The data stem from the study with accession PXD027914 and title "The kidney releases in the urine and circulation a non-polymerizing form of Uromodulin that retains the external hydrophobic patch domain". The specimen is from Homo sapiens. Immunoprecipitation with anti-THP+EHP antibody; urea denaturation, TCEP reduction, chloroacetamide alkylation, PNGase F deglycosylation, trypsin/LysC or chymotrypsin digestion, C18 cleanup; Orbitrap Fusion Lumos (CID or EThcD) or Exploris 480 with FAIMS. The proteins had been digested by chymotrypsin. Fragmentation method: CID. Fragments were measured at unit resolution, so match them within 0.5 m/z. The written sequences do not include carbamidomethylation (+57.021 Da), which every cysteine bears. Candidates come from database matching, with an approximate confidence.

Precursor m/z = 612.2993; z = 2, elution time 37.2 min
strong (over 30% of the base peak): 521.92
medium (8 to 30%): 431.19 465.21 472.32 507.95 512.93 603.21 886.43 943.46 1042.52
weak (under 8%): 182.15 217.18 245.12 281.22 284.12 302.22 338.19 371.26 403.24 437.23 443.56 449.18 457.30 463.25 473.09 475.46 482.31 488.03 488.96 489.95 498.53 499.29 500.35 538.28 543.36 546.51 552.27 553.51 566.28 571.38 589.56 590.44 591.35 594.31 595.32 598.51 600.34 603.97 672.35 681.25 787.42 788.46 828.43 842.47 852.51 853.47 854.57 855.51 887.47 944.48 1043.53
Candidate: SRVEAEDVGVY
Posterior probability: 99%
Modifications: none
Molecular formula: C52H82N14O20
Error: +0.9 ppm
Observed mass: 1222.584 Da
Peptide ends: one end was not made by the enzyme
Order not fixed by the main ion series: S1-E4, A5-E6
Assigned peaks: 182.15 [y1 +Y], 338.19 [y3 +GV], 437.23 [y4 +V], 552.27 [y5 +D], 472.32 [b4], 672.35 [b6 +AE], 787.42 [b7 +D], 886.43 [b8 +V], 943.46 [b9 +G], 1042.52 [b10 +V], 521.92 [b10++], 512.93 [b10-H2O++], 603.21 [parent-H2O++], 788.46 [b7 M+1], 887.47 [b8 M+1], 944.48 [b9 M+1], 1043.53 [b10 M+1]